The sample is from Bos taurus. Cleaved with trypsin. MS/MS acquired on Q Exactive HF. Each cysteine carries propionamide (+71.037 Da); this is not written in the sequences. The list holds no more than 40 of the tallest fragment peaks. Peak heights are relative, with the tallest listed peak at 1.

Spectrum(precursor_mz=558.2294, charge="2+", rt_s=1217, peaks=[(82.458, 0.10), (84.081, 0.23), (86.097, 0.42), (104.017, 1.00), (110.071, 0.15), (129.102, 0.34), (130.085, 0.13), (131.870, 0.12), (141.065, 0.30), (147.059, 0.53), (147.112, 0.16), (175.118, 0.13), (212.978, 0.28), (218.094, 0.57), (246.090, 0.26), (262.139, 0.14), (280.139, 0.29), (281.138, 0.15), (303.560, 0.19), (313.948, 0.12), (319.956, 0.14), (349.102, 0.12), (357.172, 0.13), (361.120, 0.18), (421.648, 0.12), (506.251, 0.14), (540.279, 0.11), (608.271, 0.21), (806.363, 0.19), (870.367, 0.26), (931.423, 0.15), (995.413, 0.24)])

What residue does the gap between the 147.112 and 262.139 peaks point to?
The gap amounts to 115.027; the matching residue is aspartate (D) at residue mass 115.027.

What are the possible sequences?
CADFGM(+15.99)AADK (confident)

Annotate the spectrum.
84.081	Imm-K-NH3
129.102	y(1)-H2O
130.085	y(1)-NH3
147.059	a(1)
147.112	y(1)
218.094	a(2)
246.090	b(2)
262.139	y(2)
361.120	b(3)
608.271	y(6)
806.363	y(8)-CH4SO
870.367	y(8)

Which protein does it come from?
Propionyl-CoA carboxylase beta chain, mitochondrial (PCCB, Q2TBR0), residues 90 to 99.